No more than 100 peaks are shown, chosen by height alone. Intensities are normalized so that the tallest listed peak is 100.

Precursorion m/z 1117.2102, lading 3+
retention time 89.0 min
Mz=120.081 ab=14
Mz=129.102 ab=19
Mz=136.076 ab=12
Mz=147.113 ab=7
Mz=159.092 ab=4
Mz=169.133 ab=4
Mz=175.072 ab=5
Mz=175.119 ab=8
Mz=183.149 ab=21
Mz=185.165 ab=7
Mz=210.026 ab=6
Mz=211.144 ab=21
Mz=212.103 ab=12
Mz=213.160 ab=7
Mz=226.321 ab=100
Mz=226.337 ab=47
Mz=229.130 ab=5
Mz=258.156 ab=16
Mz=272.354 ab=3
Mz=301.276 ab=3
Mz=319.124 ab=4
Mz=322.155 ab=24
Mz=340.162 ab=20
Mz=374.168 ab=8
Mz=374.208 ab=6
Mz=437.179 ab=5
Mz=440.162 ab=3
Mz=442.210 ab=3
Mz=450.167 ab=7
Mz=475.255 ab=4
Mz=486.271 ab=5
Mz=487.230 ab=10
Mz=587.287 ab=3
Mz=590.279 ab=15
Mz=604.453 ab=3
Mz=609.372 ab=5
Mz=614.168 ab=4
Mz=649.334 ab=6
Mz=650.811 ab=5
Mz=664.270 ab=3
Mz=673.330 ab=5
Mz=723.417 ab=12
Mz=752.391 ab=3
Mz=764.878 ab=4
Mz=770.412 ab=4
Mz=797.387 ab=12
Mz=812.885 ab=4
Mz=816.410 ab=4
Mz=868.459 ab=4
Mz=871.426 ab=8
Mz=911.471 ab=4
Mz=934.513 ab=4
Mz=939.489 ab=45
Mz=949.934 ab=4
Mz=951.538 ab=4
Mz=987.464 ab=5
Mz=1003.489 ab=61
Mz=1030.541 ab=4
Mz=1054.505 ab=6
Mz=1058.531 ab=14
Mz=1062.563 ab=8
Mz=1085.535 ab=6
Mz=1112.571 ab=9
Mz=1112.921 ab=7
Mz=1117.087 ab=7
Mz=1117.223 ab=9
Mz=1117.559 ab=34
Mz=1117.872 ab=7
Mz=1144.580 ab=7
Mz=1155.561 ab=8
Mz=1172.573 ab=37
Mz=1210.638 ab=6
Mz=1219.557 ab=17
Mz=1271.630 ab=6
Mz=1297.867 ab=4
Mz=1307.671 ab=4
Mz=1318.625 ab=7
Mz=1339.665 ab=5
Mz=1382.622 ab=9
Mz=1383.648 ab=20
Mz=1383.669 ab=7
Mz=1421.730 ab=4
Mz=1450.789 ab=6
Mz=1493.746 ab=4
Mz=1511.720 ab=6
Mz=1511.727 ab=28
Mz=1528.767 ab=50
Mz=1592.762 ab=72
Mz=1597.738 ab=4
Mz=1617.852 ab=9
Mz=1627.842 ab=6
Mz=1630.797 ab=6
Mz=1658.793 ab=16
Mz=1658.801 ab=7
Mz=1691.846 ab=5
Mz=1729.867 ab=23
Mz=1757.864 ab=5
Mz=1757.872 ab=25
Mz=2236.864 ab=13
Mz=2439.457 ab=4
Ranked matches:
1) SSSGMPIRIENPNQFVPLYTDPQEVLDM[Oxidation]R (high)
Modifications: oxidation on M28 | Precursor mass error: -0.9 ppm | Bonds covered: 17 of 28 | Protein: Beta-adducin (Add2, Q05764) | Observed mass: 3348.609 Da
Assigned peaks: F immonium = 120.081, Y immonium = 136.076, b2 = 175.072, y1 = 175.119, y2-CH4SO = 258.156, b4 = 319.124, y2 = 322.155, PNQ internal = 340.162, PLY internal = 374.208, y3 = 437.179, b5 = 450.167, PLYT internal = 475.255, PNQF internal = 487.230, PLYTD internal = 590.279, PIRIE internal = 609.372, y5 = 649.334, PIRIEN internal = 723.417, b8 = 816.410, b9-H2O = 911.471, y8-CH4SO = 939.489, y8 = 1003.489, a10 = 1030.541, b10 = 1058.531, a11 = 1144.580, y10-CH4SO = 1155.561, b11 = 1172.573, y10 = 1219.557, y11-CH4SO = 1318.625, y11 = 1382.622, b13 = 1383.669, b14 = 1511.727, y13-CH4SO = 1528.767, y13 = 1592.762, y14-CH4SO = 1627.842, a15 = 1630.797, b15 = 1658.793, y14 = 1691.846, a16 = 1729.867, b16 = 1757.864
Probable second peptide in the scan: VLIC[Carbamidomethyl]MPVGGPELSLASYTAQK (2+, m/z 1117.58): y1 = 147.113, b2 = 213.160, b4 = 486.271, y11 = 1210.638, y14 = 1421.730, y16 = 1617.852

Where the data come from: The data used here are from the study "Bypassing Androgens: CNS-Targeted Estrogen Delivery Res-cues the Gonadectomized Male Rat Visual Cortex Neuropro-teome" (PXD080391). Sample species: Rattus norvegicus. The study asks how androgen deprivation by orchiectomy changes the visual cortex proteome of male Brown Norway rats. It also tests whether brain-targeted estradiol delivery from DHED prodrug eye drops reverses these changes. The discovery comparison is intact (naive) versus orchiectomized rats, n=5 each; a second set compares orchiectomized rats given DHED or vehicle eye drops for 21 days. Sample details: strain: Brown Norway; material: visual cortex; treatment: orchiectomy. For digestion, trypsin was used. Measurements were performed with Orbitrap Exploris 480 as the instrument.